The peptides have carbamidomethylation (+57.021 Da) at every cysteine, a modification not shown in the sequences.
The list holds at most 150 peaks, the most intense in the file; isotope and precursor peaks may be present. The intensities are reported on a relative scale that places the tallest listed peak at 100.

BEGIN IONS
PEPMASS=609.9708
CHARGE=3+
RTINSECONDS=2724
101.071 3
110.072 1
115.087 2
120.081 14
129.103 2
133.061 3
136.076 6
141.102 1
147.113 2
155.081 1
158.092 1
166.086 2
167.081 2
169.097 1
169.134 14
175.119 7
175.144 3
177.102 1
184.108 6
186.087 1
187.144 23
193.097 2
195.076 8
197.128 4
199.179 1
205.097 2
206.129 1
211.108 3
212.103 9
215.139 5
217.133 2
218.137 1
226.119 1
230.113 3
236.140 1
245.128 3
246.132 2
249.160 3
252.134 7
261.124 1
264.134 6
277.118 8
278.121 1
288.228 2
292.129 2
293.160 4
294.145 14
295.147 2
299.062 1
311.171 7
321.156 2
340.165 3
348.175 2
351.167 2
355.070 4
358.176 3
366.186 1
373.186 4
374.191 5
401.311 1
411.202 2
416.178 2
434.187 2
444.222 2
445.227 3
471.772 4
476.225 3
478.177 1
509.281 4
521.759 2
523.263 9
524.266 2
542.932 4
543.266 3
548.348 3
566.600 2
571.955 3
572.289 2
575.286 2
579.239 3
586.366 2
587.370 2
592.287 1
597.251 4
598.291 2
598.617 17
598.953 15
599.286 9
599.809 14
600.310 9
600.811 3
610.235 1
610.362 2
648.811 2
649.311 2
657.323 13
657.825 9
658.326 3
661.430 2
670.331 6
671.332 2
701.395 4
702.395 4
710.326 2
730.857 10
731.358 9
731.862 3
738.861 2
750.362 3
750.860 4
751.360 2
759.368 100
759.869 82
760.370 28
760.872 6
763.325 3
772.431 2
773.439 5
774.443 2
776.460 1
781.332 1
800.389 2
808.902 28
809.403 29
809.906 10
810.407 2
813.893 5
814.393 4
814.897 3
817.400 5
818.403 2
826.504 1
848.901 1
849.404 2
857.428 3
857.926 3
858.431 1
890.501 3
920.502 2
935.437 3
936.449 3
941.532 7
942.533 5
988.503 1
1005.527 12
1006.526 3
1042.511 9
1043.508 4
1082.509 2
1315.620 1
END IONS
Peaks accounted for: 175.119 -> y1+ +R, 523.263 -> y4+ +GQY, 670.331 -> y5+ +F, 817.400 -> y6+ +F, 1042.511 -> y8+ +PQ, 521.759 -> y8++, 599.809 -> y9++ +R, 657.323 -> y10++ +D, 730.857 -> y11++ +F, 759.368 -> y12++ +G, 808.902 -> y13++ +V, 857.428 -> y14++ +P, 571.955 -> y14+++, 212.103 -> b2+ +NP, 311.171 -> b3+ +V, 158.092 -> y1-NH3+, 321.156 -> y2-NH3+, 648.811 -> y10-NH3++, 750.362 -> y12-H2O++, 750.860 -> y12-NH3++, 800.389 -> y13-NH3++, 195.076 -> b2-NH3+, 293.160 -> b3-H2O+, 294.145 -> b3-NH3+, 351.167 -> b4-NH3+, 184.108 -> a2+, 169.134 -> int PV-CO, 177.102 -> int GF-CO, 186.087 -> int GQ, 197.128 -> int PV, 205.097 -> int GF, 226.119 -> int PQ, 264.134 -> int QY-CO, 292.129 -> int QY, 373.186 -> int PQF, 476.225 -> int GFDR, 101.071 -> imm. Q, 120.081 -> imm. F, 136.076 -> imm. Y, 295.147 -> b3-NH3+ 13C, 524.266 -> y4+ 13C, 572.289 -> y14+++ 13C, 600.310 -> y9++ 13C, 600.811 -> y9++ 13C2, 649.311 -> y10-NH3++ 13C, 657.825 -> y10++ 13C, 658.326 -> y10++ 13C2, 671.332 -> y5+ 13C, 731.358 -> y11++ 13C, 731.862 -> y11++ 13C2, 751.360 -> y12-NH3++ 13C, 759.869 -> y12++ 13C, 760.370 -> y12++ 13C2, 760.872 -> y12++ 13C3, 809.403 -> y13++ 13C, 809.906 -> y13++ 13C2, 810.407 -> y13++ 13C3, 818.403 -> y6+ 13C, 857.926 -> y14++ 13C, 858.431 -> y14++ 13C2, 1043.508 -> y8+ 13C
Suggested sequence: NPVGFDRPQFFGQYR
Confidence in the match: 0.99
Chemical formula: C85H118N24O22
Calculated monoisotopic mass: 1826.8853 Da
Precursor mass error: +2.9 ppm
Share of listed intensity explained: 65%
Backbone bonds with an ion: 11 of 14
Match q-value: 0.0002
From protein: Possible beta-1,3-glucanase (Rv0315, O07242)
Position in protein: 86-100
Organism: Mycobacterium tuberculosis
Observed mass: 1826.891 Da

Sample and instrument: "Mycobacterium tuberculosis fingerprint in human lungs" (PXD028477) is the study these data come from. Species in the dataset: Homo sapiens and Mycobacterium tuberculosis H37Rv. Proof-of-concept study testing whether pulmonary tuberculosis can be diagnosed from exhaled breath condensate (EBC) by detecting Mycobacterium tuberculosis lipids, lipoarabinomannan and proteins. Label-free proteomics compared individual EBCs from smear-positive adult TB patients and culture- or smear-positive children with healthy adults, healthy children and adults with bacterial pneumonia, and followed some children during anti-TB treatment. Experimental condition: material: exhaled breath condensate; extract: total protein, trypsin digest. Enzyme: trypsin. The mass spectrometer was Q Exactive HF-X.